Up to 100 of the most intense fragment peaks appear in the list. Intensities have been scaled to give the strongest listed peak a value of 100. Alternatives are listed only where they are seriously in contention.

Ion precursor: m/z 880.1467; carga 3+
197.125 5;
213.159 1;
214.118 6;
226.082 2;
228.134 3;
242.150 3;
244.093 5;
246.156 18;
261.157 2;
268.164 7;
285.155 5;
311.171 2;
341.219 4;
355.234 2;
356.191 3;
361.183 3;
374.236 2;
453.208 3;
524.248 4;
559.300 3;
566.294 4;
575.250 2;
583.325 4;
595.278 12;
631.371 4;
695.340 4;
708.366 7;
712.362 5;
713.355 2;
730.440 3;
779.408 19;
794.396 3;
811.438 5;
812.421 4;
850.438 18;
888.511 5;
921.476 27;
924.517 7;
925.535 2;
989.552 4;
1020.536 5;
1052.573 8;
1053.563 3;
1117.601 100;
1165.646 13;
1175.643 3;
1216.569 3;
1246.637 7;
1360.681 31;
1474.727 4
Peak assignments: y_11 1117.601; y_13 1360.681; y_9 921.476; y_7 779.408; y_8 850.438; y_2 246.156; b_12 1165.646; y_5 595.278; b_11 1052.573; y_6 708.366; int PVA 268.164; y_12 1246.637; b_10 924.517; b_3 214.118; b_4 285.155; int NE 244.093; b_8 712.362; y_10 1020.536; b_9 811.438; b_7-NH3 566.294; b_8-NH3 695.340; b_7 583.325; y_4 524.248; int VLQ 341.219; b_5 356.191; y_11++ 559.300; int LQ 242.150; int NL 228.134; y_3 361.183; b_6-NH3 453.208; b_9-NH3 794.396; int NE-H2O 226.082; int LQL 355.234; int VL 213.159
Putative IDs:
#1 AAAAANLEVLQLINEPVAAALAYDAR | very high
Mods: none
Molecular formula: C117H192N32O37
Explained intensity: 88%
Cleavages seen: 21 of 25
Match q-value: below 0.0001
Protein match: Ribosome-associated complex subunit SSZ1 (SMACR_01370, A0A8S8ZW18)
Position in protein: 170-195
Specificity: one end was not made by the enzyme
Residues the ladder does not order: N6-L7, A25-R26

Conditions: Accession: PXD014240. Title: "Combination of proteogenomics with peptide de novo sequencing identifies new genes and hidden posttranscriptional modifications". This one is from Sordaria macrospora. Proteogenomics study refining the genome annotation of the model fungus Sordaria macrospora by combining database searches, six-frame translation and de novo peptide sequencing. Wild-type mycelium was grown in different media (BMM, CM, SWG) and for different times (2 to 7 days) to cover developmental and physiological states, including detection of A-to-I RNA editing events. Sample details: strain: R19027 (wild type); genotype: wild type; genome: PRJNA391581; material: mycelium; time: 7 days; medium: BMM liquid medium; method: trypsin digestion, pH 8. The proteins underwent trypsin digestion.